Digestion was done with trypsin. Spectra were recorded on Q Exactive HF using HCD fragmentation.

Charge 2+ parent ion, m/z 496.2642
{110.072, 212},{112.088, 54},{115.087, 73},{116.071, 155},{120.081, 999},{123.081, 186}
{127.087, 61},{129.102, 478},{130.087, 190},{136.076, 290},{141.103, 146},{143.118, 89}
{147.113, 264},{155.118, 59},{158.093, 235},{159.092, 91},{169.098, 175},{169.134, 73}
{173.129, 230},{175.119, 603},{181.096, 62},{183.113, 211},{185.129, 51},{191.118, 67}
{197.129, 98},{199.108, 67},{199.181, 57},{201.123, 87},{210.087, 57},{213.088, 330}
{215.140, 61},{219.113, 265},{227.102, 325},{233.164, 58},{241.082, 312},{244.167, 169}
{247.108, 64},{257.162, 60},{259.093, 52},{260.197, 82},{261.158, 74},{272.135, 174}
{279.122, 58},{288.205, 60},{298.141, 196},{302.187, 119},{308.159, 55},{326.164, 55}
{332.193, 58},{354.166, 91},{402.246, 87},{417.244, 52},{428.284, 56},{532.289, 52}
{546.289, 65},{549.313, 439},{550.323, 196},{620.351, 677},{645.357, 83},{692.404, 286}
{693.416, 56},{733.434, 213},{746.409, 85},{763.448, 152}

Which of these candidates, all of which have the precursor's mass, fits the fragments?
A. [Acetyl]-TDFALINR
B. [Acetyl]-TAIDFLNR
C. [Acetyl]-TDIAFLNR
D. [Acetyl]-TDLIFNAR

Option: C; peptide: [Acetyl]-TDIAFLNR.

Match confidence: 99%
Fragment annotation: immonium F 120.081; y5 620.351; y1 175.119; y4 549.313; b2-H2O 241.082; y1-NH3 158.093; y6 733.434; y2-NH3 272.135; a1 116.071; b3-H2O 354.166; y3 402.246; immonium R-NH3 112.088; y4-NH3 532.289; b2 259.093